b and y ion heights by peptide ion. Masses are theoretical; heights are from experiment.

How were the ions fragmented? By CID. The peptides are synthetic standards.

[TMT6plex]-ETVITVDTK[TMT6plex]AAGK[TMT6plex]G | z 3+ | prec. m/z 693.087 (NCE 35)
359.213 | 5 [b1]
433.297 | 2 [y2]
460.260 | 5 [b2]
490.319 | 6 [y3]
495.329 | 3 [y6++]
545.853 | 100 [y7++]
559.329 | 9 [b3]
561.356 | 7 [y4]
603.366 | 5 [y8++]
632.393 | 9 [y5]
652.901 | 6 [y9++]
672.413 | 10 [b4]
703.424 | 5 [y10++]
723.434 | 9 [b9++]
758.953 | 12 [b10++]
759.966 | 14 [y11++]
773.461 | 6 [b5]
794.472 | 5 [b11++]
809.501 | 7 [y12++]
822.982 | 1 [b12++]
860.024 | 9 [y13++]
872.529 | 2 [b6]
987.556 | 31 [b7]
989.651 | 3 [y6]
1090.698 | 1 [y7]
1205.725 | 2 [y8]

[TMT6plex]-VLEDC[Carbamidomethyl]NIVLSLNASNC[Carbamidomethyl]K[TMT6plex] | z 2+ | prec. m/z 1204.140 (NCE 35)
376.276 | 6 [y1]
442.323 | 8 [b2]
536.306 | 10 [y2]
571.365 | 13 [b3]
650.349 | 13 [y3]
686.392 | 59 [b4]
737.381 | 26 [y4]
808.418 | 26 [y5]
846.423 | 12 [b5]
861.447 | 2 [y13++]
918.961 | 1 [y14++]
922.461 | 51 [y6]
960.466 | 51 [b6]
1035.545 | 33 [y7]
1040.024 | 2 [y16++]
1073.550 | 74 [b7]
1122.578 | 94 [y8]
1172.618 | 100 [b8]
1235.661 | 69 [y9]
1285.702 | 60 [b9]
1334.730 | 57 [y10]
1372.734 | 16 [b10]
1447.814 | 11 [y11]
1485.818 | 6 [b11]
1561.857 | 9 [y12]
1599.861 | 11 [b12]
1670.898 | 11 [b13]
1721.888 | 40 [y13]
1757.931 | 4 [b14]
1836.915 | 14 [y14]
1871.973 | 3 [b15]
1965.957 | 7 [y15]

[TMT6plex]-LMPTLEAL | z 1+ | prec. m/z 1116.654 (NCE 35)
343.254 | 9 [b1]
474.295 | 40 [b2]
571.348 | 2 [b3]
643.366 | 12 [y6]
672.395 | 20 [b4]
774.407 | 11 [y7]
785.479 | 30 [b5]
914.522 | 84 [b6]
985.559 | 100 [b7]

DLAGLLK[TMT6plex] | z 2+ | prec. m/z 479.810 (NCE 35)
229.118 | 9 [b2]
300.155 | 9 [b3]
357.177 | 7 [b4]
365.755 | 19 [y5++]
376.276 | 66 [y1]
470.261 | 100 [b5]
489.360 | 89 [y2]
583.345 | 43 [b6]
602.444 | 6 [y3]
659.465 | 19 [y4]
730.502 | 7 [y5]